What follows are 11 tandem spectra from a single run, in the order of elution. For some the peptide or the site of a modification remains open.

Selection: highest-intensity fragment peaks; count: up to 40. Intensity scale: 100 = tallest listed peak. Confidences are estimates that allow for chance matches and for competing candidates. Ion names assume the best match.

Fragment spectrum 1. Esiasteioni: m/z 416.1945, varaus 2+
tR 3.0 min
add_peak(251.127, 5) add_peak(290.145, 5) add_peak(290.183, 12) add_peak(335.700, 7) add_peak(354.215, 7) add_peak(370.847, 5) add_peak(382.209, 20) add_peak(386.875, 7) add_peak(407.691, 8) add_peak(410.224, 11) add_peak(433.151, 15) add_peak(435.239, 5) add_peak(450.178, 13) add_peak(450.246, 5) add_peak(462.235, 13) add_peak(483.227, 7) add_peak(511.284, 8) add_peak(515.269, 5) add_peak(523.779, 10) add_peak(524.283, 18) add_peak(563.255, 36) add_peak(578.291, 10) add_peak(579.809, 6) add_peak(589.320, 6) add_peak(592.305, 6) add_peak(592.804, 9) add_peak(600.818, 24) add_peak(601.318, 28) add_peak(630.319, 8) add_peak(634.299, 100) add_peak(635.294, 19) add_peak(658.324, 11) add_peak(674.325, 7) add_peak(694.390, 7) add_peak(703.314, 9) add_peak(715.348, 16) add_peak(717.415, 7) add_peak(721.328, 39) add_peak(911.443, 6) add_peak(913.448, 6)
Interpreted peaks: y2 (290.145), a4 (354.215), b4 (382.209), y3-NH3 (433.151), y3 (450.178), y4 (563.255), y5 (634.299), y6 (703.314)
Leading candidate: QS(-18.01)ALC(+57.02)DR, probability 0.55
Precursor neutral mass: 830.374 Da

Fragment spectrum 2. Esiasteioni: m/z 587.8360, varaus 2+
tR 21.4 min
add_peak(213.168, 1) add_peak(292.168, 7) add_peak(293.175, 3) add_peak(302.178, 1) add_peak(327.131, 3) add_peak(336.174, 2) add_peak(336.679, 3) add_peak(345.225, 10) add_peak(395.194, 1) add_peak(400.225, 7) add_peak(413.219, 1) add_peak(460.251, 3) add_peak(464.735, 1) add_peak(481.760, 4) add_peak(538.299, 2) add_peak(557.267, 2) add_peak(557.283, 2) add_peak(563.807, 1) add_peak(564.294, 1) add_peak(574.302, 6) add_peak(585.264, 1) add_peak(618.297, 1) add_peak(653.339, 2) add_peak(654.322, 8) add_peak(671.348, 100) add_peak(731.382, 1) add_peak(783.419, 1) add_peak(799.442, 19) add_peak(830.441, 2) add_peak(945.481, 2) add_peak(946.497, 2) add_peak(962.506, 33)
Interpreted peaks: int YK (292.168), int PND (327.131), y6²⁺ (336.174), y3 (345.225), y7²⁺ (400.225), y4 (460.251), y8²⁺ (481.760), y9²⁺ (538.299), y5-NH3 (557.267), y6-H2O (653.339), y6-NH3 (654.322), y6 (671.348), y7 (799.442), b7 (830.441), y8-NH3 (945.481), y8 (962.506)
Leading candidate: VIYKPNDVGR(+14.02), probability 0.85
Modifications: methylation on R10; Chemical formula: C53H87N15O15; Mass error: +5.8 ppm; Bond coverage: 6 of 9; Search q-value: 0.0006; Precursor neutral mass: 1173.657 Da

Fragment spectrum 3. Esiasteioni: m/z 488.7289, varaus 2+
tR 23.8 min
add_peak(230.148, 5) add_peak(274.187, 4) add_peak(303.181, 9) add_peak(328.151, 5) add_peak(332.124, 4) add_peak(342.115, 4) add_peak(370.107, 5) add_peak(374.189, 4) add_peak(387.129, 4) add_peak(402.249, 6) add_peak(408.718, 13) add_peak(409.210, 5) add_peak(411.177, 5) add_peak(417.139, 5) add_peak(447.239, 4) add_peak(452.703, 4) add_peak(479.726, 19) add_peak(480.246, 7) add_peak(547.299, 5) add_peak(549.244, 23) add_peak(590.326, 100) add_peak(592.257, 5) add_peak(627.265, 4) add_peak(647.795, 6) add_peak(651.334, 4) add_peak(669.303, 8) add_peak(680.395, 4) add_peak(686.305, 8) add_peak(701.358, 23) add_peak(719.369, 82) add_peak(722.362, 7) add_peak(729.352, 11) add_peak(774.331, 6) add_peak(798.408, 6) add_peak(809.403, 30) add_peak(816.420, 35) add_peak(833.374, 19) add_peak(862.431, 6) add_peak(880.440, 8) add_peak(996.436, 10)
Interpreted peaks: y2 (274.187), int PET (328.151), b3 (387.129), y3 (402.249), y7²⁺ (408.718), parent-H2O²⁺ (479.726), y5 (590.326), y6-H2O (701.358), y6 (719.369), y7-H2O (798.408), y7 (816.420)
Leading candidate: C(+57.02)PETSQVR, probability 0.99
Modifications: carbamidomethylation on C1; Chemical formula: C38H65N13O15S; Mass error: -1.2 ppm; Bond coverage: 5 of 7; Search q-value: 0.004; Precursor neutral mass: 975.443 Da

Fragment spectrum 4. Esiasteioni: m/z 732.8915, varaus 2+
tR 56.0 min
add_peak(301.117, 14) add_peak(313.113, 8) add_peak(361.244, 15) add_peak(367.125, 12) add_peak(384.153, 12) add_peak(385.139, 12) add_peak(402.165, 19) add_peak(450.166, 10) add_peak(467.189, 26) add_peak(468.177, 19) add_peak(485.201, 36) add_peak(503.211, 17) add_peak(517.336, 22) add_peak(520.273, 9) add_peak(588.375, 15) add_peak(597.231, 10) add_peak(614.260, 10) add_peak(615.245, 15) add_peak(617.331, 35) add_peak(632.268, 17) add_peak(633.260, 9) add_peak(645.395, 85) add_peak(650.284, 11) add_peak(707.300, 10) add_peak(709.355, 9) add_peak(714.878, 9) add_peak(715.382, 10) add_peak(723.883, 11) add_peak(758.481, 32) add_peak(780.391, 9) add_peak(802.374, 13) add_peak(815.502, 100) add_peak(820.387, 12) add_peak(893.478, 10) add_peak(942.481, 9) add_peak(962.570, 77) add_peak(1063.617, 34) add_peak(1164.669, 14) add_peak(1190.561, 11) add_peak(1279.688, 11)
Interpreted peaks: no assignments
Leading candidate: no confident match
Precursor neutral mass: 1463.768 Da

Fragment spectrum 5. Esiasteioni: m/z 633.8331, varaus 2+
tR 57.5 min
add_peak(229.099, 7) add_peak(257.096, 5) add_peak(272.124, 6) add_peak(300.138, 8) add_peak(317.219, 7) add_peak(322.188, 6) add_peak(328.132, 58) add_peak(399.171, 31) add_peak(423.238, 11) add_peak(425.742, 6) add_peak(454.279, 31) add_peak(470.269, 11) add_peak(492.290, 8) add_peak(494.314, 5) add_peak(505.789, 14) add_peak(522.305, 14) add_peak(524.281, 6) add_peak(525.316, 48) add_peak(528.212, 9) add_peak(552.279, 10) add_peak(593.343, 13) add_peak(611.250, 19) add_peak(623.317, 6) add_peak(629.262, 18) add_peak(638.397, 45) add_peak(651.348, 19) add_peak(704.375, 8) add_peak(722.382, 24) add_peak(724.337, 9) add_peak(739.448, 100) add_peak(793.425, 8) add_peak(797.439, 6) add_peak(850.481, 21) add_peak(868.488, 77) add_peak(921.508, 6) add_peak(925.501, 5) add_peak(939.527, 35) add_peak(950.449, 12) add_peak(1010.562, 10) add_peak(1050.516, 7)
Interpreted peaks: a2 (229.099), b2 (257.096), int AAE (272.124), a3 (300.138), y3 (317.219), int IAH (322.188), b3 (328.132), b4 (399.171), int TIAH (423.238), y8-H2O²⁺ (425.742), y4 (454.279), y9²⁺ (470.269), y10²⁺ (505.789), y5 (525.316), b5 (528.212), b6-H2O (611.250), b6 (629.262), y6 (638.397), b7-H2O (724.337), y7 (739.448), y8-H2O (850.481), y8 (868.488), y9-H2O (921.508), y9 (939.527), b9 (950.449), y10 (1010.562)
Leading candidate: C(+39.99)LAAETIAHVAK, probability 0.75
Precursor neutral mass: 1265.652 Da

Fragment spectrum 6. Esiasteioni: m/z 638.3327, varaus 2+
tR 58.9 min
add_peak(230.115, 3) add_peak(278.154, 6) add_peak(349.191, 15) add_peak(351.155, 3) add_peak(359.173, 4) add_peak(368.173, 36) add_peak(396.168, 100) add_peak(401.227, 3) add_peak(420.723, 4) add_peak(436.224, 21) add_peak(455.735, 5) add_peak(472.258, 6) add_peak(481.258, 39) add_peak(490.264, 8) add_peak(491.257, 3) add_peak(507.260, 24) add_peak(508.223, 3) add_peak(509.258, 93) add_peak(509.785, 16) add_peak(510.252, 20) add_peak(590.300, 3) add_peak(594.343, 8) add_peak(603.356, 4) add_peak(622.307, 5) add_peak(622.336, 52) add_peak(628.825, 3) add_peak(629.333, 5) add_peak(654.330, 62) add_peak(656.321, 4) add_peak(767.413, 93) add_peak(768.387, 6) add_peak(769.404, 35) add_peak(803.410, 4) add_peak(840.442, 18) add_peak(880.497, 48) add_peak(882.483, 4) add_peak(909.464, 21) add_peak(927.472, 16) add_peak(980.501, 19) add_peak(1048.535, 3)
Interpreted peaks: int ASA (230.115), y2 (278.154), y3 (349.191), a3 (368.173), b3 (396.168), b7²⁺ (420.723), y4 (436.224), y5 (507.260), a5 (594.343), b5 (622.336), parent-H2O²⁺ (629.333), y6 (654.330), y7 (767.413), b6 (769.404), b7 (840.442), y8 (880.497), b8-H2O (909.464), b8 (927.472), b9-H2O (980.501)
Leading candidate: (-18.01)-EFHIIFASAMK, probability 0.70
Precursor neutral mass: 1274.651 Da

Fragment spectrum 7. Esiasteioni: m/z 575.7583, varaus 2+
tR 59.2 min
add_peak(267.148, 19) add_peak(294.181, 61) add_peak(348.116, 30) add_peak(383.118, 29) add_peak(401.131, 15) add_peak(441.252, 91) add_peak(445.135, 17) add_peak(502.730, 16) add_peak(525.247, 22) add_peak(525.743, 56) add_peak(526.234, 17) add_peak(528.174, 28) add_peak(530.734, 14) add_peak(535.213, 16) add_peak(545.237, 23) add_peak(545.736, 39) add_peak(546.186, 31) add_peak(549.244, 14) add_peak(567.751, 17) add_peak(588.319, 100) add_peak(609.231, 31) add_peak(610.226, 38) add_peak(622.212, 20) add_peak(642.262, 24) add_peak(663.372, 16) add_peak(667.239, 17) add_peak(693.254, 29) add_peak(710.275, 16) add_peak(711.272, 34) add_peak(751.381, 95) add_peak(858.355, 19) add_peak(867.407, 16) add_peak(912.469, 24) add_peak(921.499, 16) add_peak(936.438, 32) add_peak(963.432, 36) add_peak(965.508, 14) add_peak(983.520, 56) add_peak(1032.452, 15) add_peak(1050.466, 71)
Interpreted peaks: y2 (294.181), int S(-18.01)DY (348.116), b4-NH3 (383.118), y3 (441.252), y8²⁺ (525.247), b5-NH3 (546.186), y4 (588.319), b6-NH3 (693.254), b6 (710.275), y5 (751.381), y8-NH3 (1032.452)
Leading candidate: TNS(-18.01)DYFFFK, probability 0.40; else TNSD(-18.01)YFFFK, probability 0.30; else T(-18.01)NSDYFFFK, probability 0.20
Precursor neutral mass: 1149.502 Da

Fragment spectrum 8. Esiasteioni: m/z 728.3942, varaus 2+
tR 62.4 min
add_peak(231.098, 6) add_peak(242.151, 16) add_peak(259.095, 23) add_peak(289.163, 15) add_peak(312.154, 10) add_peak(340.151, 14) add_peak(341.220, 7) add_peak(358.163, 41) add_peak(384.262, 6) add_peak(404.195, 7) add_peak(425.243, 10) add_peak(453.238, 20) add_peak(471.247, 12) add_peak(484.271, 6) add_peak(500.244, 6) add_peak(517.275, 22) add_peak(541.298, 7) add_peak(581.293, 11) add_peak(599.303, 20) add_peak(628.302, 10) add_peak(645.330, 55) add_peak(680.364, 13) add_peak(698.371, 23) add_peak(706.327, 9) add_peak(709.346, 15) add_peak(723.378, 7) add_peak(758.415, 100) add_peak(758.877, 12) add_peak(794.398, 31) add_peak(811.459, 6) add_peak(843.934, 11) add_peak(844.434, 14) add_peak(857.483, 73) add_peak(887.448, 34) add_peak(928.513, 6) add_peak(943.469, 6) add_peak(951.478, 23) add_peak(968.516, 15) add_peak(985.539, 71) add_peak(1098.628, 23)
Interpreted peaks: a2 (231.098), int IQ (242.151), b2 (259.095), y2 (289.163), b3-H2O (340.151), int VIQ (341.220), b3 (358.163), y3 (404.195), b4-H2O (453.238), b4 (471.247), y8-H2O²⁺ (484.271), y4-NH3 (500.244), y4 (517.275), y9-NH3²⁺ (541.298), b5-H2O (581.293), b5 (599.303), y5-NH3 (628.302), y5 (645.330), b6-H2O (680.364), b6 (698.371), y6 (758.415), b7 (811.459), y7 (857.483), y8-NH3 (968.516), y8 (985.539), y9 (1098.628)
Leading candidate: ED(+14.02)VIQVLQIDNR, probability 0.55; else E(+14.02)DVIQVLQIDNR, probability 0.35
Precursor neutral mass: 1454.774 Da

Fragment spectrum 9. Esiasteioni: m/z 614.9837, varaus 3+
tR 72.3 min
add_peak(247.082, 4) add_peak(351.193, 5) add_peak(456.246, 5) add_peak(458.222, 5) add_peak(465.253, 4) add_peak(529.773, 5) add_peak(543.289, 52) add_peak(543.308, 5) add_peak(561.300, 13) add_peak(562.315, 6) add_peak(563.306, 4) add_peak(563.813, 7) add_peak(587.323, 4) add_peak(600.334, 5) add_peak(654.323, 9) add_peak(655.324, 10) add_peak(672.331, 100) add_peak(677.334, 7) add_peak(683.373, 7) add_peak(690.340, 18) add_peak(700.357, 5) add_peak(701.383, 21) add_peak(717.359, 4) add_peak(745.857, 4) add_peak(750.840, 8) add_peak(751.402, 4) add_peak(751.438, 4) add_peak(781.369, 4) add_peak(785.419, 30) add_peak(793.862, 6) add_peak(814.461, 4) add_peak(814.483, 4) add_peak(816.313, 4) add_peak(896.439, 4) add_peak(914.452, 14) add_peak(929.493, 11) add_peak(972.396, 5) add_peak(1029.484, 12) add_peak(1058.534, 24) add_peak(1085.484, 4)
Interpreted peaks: no assignments
Leading candidate: unassigned
Precursor neutral mass: 1841.929 Da

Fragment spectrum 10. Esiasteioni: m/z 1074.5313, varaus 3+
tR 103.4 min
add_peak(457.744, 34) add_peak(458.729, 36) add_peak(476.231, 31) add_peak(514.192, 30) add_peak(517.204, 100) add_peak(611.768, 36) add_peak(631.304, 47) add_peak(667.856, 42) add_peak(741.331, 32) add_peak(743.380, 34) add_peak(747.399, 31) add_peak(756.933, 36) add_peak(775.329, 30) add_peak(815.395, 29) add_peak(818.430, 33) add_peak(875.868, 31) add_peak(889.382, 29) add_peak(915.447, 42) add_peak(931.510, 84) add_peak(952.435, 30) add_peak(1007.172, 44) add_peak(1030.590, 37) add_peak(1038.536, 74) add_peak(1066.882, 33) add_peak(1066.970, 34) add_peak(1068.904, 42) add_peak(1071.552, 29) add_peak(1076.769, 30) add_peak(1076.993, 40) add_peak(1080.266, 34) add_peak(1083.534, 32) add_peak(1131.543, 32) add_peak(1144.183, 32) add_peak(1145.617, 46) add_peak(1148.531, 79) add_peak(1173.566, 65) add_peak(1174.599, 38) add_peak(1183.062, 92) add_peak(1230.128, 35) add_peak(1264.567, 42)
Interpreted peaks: y8-NH3²⁺ (457.744), b6-H2O (741.331), y7 (818.430), y16-H2O²⁺ (915.447), y8 (931.510), y9 (1030.590), y10 (1145.617), b9 (1148.531)
Leading candidate: TINEN(+0.98)WEFILIAC(+57.02)DGIWDVLSNEEVLK, probability 0.30; else TIN(+0.98)ENWEFILIAC(+57.02)DGIWDVLSNEEVLK, probability 0.25
Precursor neutral mass: 3220.572 Da

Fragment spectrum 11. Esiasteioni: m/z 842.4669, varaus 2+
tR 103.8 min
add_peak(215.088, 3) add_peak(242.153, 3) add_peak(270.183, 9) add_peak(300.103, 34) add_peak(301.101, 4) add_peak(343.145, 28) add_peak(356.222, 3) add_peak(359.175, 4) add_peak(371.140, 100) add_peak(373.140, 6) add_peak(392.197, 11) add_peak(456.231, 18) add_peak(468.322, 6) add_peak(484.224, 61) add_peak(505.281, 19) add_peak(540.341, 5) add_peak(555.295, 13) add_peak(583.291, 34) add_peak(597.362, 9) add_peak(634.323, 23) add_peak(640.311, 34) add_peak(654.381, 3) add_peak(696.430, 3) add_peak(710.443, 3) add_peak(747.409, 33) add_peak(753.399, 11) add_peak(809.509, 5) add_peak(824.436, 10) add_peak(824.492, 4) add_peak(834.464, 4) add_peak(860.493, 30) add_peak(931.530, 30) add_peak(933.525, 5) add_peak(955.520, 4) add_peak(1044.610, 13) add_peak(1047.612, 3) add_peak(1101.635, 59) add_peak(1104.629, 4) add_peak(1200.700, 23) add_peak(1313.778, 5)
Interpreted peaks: a2 (215.088), int GAL (242.153), int LVG (270.183), b3 (300.103), a4 (343.145), int LNM (359.175), b4 (371.140), y3 (392.197), a5 (456.231), b5 (484.224), y4 (505.281), a6 (555.295), b6 (583.291), y5 (634.323), b7 (640.311), y6 (747.409), b8 (753.399), b9 (824.436), y7 (860.493), y8 (931.530), y9 (1044.610), y10 (1101.635), y11 (1200.700), y12 (1313.778)
Leading candidate: C(+39.99)VGALVGLAILELNMK, probability 0.70
Precursor neutral mass: 1682.919 Da

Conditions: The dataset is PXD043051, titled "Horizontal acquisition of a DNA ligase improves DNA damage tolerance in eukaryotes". The specimen is from Adineta vaga. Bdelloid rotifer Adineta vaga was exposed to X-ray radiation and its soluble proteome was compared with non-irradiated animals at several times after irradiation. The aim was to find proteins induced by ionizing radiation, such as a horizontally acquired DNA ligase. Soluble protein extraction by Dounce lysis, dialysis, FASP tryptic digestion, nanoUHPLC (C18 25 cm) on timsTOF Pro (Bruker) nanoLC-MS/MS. Sample conditions: material: whole animal soluble protein extract. Cleaved with trypsin. The peptides were measured on timsTOF Pro.